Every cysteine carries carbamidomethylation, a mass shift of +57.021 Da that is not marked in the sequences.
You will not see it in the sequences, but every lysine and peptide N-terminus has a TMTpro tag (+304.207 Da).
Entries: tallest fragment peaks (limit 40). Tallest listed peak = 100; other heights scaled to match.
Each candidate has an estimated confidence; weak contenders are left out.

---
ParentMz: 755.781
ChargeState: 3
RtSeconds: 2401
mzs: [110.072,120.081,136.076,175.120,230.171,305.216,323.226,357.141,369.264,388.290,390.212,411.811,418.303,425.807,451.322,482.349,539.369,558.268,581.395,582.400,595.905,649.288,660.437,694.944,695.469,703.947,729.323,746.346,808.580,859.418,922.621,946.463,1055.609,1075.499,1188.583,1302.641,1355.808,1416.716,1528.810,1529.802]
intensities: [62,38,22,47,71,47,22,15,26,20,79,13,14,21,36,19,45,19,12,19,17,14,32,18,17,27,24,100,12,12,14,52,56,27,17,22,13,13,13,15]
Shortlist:
- KLLNLESLPSGDQSR, 0.99
PTMs: only the fixed ones
Matched intensity: 59%
Bonds covered: 11 of 14
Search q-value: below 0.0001
Source protein: ATP-dependent RNA helicase SUPV3L1, mitochondrial (Supv3l1, Q80YD1)
Position in protein: 684-698
Observed mass: 2264.321 Da
What each peak is: y7+ (746.35) | y3+ (390.21) | y9+ (946.46) | tag ion (305.22) | y1+ (175.12) | b4++ (539.37) | b6++ (660.44) | y10+ (1075.50) | b7++ (703.95) | b1++ (369.26) | y7-NH3+ (729.32) | y12+ (1302.64) | b2++ (425.81) | b3++ (482.35) | b7-H2O++ (694.94) | y11+ (1188.58) | b5++ (595.91) | int. PSGD (357.14) | y14+ isotope (1529.80) | y6+ (649.29) | y14+ (1528.81) | y8+ (859.42)

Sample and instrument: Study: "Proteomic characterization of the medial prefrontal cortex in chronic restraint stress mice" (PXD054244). Sample source (organism): Mus musculus. Sample details: material: medial prefrontal cortex. Protease used: trypsin. The instrument in this experiment was Orbitrap Fusion Lumos.